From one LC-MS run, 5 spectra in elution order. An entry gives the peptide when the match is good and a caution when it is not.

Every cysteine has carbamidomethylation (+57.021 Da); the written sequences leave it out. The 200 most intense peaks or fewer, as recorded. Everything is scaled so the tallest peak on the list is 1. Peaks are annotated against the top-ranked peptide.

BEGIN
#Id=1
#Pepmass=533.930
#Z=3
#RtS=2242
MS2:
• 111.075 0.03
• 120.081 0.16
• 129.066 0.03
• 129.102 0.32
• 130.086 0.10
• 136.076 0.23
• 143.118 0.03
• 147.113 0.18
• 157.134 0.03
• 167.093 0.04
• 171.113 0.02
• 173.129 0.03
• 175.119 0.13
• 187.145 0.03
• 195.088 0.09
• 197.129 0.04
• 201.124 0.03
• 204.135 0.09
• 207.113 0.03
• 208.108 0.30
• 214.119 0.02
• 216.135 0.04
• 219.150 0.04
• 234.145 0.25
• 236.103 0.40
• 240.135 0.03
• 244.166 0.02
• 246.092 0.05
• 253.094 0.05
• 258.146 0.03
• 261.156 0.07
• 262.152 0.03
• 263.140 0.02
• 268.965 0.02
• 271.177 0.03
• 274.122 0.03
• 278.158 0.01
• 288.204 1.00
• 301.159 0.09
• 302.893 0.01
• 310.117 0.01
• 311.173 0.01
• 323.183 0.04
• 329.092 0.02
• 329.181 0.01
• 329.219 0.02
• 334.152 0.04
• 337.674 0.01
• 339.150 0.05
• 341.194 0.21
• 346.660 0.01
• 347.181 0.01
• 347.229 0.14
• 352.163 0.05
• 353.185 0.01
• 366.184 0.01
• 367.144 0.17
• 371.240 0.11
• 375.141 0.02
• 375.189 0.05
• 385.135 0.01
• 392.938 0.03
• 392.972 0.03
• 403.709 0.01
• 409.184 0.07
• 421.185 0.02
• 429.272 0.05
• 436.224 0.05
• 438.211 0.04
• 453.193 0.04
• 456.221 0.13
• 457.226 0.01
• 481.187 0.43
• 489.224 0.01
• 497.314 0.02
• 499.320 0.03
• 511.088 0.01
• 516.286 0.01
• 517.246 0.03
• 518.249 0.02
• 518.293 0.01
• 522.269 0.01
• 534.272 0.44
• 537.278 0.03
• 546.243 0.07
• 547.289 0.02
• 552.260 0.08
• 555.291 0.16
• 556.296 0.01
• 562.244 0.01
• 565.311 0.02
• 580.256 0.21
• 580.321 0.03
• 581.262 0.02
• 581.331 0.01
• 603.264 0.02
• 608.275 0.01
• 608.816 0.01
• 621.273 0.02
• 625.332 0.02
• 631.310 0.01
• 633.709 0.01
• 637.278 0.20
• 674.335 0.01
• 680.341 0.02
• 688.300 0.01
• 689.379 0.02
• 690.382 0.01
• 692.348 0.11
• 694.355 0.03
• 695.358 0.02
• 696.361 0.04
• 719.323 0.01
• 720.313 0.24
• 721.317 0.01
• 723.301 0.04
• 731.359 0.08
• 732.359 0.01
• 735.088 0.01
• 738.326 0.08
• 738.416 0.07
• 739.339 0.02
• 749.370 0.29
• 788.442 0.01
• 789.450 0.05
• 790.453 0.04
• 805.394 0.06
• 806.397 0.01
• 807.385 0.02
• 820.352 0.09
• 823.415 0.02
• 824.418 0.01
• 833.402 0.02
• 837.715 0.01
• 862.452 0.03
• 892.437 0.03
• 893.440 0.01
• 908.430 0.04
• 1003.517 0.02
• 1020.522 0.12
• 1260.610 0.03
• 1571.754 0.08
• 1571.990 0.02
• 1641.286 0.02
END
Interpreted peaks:
y1	147.113
y2	204.135
y3	341.194
y4	456.221
y5	555.291
y6	692.348
y7	749.370
y7^2+	375.189
y8	862.452
y10	1020.522
b4	481.187
b5	580.256
b6	637.278
b7	738.326
b9	908.430
y1-H2O	129.102
y1-NH3	130.086
y3-H2O	323.183
y4-H2O	438.211
y5-H2O	537.278
y6-H2O	674.335
y6-H2O^2+	337.674
y7-H2O	731.359
y7-H2O^2+	366.184
b5-H2O	562.244
b7-H2O	720.313
b8-H2O	833.402
a4	453.193
a5	552.260
internal-VGT-H2O	240.135
internal-VGT	258.146
internal-DHG	310.117
internal-GTIG	329.181
internal-HVD	352.163
internal-GHVD	409.184
internal-HVDH	489.224
y4 13C	457.226
y5 13C	556.296
b5 13C	581.262
b7-H2O 13C	721.317
y7-H2O 13C	732.359
Putative peptide: VHM(+15.99)N(-17.03)VGTIGHVDHGK
Assignment confidence: 0.40
Other candidates: other (confidence 0.60)
Measured neutral mass: 1598.768 Da

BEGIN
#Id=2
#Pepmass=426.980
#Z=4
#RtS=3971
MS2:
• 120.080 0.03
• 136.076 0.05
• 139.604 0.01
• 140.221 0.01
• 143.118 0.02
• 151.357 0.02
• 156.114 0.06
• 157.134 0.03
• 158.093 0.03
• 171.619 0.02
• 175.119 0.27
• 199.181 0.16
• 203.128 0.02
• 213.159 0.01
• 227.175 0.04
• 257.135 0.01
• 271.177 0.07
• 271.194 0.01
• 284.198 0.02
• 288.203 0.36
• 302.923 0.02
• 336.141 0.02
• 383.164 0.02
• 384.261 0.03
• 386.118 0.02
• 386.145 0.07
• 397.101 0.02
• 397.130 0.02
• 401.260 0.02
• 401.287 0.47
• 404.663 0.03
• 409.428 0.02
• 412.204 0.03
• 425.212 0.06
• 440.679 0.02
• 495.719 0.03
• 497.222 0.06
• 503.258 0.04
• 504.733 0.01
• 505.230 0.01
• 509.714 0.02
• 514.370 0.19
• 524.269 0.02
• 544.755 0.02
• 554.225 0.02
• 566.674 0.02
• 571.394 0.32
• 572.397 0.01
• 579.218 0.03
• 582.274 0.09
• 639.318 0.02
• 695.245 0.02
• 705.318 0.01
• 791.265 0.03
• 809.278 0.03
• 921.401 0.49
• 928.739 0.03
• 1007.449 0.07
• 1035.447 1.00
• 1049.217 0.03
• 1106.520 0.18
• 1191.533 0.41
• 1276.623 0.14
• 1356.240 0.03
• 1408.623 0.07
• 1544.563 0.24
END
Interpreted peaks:
y1	175.119
y2	288.203
y3	401.287
y4	514.370
y5	571.394
b2	227.175
b9	921.401
b10	1035.447
b12	1191.533
y1-NH3	158.093
y2-NH3	271.177
y3-NH3	384.261
a2	199.181
a10	1007.449
internal-GLL	284.198
y5 13C	572.397
Putative peptide: LLDQGIAGDNVGLLLR with a calcium ion in place of two protons (+37.947 Da) (unlocalised)
Assignment confidence: 0.90
Other candidates: nothing close
Protein match: Elongation factor Tu (tufA, A0A0B7GXP9) | Measured neutral mass: 1703.891 Da

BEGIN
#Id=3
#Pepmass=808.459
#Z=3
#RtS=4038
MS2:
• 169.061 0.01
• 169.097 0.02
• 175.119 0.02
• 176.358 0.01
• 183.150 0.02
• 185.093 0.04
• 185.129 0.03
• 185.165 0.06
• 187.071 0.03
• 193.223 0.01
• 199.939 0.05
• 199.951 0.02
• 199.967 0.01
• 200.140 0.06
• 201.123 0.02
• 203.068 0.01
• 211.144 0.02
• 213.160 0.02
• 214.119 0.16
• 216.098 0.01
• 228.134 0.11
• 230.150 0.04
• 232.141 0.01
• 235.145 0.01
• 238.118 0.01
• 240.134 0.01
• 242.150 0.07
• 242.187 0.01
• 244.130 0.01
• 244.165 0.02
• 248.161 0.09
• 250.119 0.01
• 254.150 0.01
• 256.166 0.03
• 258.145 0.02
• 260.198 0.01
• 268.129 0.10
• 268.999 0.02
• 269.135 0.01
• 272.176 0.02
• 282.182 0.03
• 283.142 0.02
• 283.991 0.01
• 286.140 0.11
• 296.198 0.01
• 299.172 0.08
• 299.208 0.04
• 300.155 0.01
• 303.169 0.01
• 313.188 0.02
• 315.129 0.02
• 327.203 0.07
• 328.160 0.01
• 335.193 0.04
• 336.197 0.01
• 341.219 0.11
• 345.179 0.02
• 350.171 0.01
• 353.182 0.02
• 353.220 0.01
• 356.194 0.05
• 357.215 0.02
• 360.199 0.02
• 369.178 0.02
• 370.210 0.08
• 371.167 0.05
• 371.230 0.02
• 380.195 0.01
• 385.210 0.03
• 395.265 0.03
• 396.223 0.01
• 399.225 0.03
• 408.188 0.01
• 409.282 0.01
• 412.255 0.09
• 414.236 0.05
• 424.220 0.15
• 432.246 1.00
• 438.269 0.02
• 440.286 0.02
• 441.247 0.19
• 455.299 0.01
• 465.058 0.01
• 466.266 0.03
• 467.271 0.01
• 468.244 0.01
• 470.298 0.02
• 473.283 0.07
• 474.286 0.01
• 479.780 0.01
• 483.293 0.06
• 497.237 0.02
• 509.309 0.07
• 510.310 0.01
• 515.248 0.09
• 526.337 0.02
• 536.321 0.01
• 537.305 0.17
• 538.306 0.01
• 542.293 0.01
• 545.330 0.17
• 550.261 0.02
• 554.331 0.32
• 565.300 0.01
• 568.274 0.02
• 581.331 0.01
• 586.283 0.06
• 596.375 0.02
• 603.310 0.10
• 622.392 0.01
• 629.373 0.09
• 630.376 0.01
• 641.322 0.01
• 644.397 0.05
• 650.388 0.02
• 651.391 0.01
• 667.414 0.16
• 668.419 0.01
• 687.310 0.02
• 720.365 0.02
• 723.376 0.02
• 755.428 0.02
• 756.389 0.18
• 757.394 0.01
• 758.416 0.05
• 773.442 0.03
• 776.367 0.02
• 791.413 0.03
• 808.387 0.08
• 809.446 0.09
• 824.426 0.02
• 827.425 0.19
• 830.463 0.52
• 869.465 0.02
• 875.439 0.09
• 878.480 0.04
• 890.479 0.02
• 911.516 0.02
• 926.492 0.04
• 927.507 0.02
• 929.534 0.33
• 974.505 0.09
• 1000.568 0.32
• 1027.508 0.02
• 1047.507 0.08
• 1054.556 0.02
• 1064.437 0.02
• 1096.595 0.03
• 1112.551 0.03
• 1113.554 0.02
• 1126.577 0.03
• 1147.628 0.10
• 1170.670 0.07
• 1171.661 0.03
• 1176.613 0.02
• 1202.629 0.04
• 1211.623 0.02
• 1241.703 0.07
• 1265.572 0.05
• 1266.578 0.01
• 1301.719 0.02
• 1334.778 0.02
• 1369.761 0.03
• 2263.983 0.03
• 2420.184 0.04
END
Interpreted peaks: none
Putative peptide: none found
Measured neutral mass: 2422.355 Da

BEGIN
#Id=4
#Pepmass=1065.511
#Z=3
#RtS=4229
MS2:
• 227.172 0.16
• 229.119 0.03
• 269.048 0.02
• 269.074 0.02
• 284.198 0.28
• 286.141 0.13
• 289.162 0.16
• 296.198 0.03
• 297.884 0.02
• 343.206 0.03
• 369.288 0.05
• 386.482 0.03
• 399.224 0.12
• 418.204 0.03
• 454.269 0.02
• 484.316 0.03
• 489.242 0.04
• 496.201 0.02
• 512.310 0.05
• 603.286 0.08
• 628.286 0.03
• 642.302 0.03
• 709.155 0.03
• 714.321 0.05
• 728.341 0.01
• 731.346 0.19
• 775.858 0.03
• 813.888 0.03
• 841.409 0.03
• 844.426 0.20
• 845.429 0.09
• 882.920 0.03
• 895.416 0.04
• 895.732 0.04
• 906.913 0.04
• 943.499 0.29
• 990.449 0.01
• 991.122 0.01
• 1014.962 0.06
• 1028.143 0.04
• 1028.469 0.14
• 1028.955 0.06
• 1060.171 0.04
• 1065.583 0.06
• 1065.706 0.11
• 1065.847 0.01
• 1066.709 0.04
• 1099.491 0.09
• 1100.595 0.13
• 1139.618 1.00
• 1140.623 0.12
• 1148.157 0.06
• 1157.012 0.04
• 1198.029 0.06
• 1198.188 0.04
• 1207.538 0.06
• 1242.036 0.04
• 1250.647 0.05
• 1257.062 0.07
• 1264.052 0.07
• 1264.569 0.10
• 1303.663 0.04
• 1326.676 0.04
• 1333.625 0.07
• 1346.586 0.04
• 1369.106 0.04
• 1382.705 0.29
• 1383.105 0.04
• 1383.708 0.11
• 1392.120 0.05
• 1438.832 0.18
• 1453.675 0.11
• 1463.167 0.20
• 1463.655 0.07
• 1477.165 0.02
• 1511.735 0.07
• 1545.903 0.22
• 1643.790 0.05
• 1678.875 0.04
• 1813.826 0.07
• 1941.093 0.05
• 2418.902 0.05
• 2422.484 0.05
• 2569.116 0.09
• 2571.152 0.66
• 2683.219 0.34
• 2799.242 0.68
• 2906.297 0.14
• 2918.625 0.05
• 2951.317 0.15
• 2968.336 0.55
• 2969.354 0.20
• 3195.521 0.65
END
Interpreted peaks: none
Putative peptide: not identified
Measured neutral mass: 3193.511 Da

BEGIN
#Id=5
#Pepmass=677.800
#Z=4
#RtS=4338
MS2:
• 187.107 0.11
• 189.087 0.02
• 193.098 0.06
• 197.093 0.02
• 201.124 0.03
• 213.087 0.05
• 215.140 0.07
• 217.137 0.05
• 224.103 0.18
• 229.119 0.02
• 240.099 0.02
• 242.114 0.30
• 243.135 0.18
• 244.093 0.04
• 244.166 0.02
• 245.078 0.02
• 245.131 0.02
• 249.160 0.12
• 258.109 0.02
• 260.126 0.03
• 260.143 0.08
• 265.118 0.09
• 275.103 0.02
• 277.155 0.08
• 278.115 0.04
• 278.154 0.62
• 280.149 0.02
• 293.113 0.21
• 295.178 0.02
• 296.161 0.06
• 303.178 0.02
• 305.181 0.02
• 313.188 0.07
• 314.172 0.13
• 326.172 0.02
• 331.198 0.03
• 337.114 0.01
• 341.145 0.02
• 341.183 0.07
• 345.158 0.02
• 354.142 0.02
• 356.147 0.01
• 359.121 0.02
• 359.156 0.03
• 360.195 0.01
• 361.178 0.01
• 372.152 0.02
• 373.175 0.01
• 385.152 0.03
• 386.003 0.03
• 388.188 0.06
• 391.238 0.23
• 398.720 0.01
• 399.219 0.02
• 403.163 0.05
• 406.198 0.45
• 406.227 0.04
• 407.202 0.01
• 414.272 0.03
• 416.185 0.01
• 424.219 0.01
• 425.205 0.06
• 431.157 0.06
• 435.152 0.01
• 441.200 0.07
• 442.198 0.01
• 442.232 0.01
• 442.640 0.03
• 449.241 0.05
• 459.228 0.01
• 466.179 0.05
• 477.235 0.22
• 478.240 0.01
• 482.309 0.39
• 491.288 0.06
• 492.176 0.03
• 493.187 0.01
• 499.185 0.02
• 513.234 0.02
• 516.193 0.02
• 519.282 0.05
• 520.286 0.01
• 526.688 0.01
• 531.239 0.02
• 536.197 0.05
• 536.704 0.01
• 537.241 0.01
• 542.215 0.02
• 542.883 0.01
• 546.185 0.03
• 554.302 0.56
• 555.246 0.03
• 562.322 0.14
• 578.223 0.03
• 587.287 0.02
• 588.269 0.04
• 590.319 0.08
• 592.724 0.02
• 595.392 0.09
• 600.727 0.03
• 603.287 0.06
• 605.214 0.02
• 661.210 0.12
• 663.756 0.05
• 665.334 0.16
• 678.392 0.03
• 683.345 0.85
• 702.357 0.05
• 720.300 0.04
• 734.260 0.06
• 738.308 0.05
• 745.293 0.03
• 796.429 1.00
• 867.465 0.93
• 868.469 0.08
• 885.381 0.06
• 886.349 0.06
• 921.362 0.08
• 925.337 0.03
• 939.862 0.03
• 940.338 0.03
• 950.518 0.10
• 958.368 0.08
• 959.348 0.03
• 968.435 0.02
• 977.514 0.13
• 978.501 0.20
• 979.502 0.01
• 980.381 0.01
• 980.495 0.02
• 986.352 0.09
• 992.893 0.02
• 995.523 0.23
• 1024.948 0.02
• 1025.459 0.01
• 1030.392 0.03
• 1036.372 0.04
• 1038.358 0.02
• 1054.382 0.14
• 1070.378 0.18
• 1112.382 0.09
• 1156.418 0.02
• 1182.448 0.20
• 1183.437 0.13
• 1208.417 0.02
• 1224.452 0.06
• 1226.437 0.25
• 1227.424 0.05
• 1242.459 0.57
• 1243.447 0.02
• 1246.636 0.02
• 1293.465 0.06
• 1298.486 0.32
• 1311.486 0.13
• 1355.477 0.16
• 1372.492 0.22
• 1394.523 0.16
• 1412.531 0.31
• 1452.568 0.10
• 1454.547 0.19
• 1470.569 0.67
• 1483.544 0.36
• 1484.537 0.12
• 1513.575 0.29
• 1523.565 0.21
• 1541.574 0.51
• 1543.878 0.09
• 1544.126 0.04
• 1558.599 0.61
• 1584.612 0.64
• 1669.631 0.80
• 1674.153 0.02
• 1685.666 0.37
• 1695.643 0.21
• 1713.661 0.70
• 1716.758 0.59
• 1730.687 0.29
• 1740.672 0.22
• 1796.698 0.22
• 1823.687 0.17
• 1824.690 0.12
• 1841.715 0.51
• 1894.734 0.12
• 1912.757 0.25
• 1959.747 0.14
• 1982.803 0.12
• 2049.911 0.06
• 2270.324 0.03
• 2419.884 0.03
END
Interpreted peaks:
y2	278.154
y3	391.238
y4	554.302
y5	683.345
y6	796.429
y6^2+	398.720
y7	867.465
y8	995.523
y14	1716.758
y18^2+	1024.948
b3	260.126
b6	531.239
b13	1242.459
b15	1470.569
b16	1584.612
b17	1713.661
b18	1841.715
b19	1912.757
y2-H2O	260.143
y5-H2O	665.334
y8-H2O	977.514
y8-NH3	978.501
b3-H2O	242.114
b4-H2O	341.183
b6-H2O	513.234
b13-H2O	1224.452
b15-H2O	1452.568
b17-H2O	1695.643
b19-H2O	1894.734
a17	1685.666
internal-SV	187.107
internal-TS	189.087
internal-LD-CO	201.124
internal-LE-CO	215.140
internal-IM-CO	217.137
internal-LD	229.119
internal-EQ-H2O	240.099
internal-LE	243.135
internal-NE	244.093
internal-DE	245.078
internal-IM	245.131
internal-YI-CO	249.160
internal-EQ	258.109
internal-EY-CO	265.118
internal-EY-H2O	275.103
internal-YI	277.155
internal-EY	293.113
internal-ALE-H2O	296.161
internal-QAL	313.188
internal-ALE	314.172
internal-NEQ-H2O	354.142
internal-DNE	359.121
internal-SVGD	359.156
internal-NEQ	372.152
internal-LEY-H2O	388.188
internal-LEY	406.198
internal-EQAL	442.232
internal-ALEY	477.235
internal-LEYI	519.282
internal-EYIM	537.241
internal-LEY 13C	407.202
internal-ALEY 13C	478.240
internal-LEYI 13C	520.286
y7 13C	868.469
y8-NH3 13C	979.502
Putative peptide: ATSVGDEGGFAPDLDNEQALEYIMK and a calcium ion in place of two protons (+37.947 Da), position not fixed by the fragments
Assignment confidence: 0.40
Other candidates: other (confidence 0.60)
Measured neutral mass: 2707.171 Da

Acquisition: The sample: organism: Treponema phagedenis; material: cell pellet. enzyme=trypsin. MS used: Q Exactive.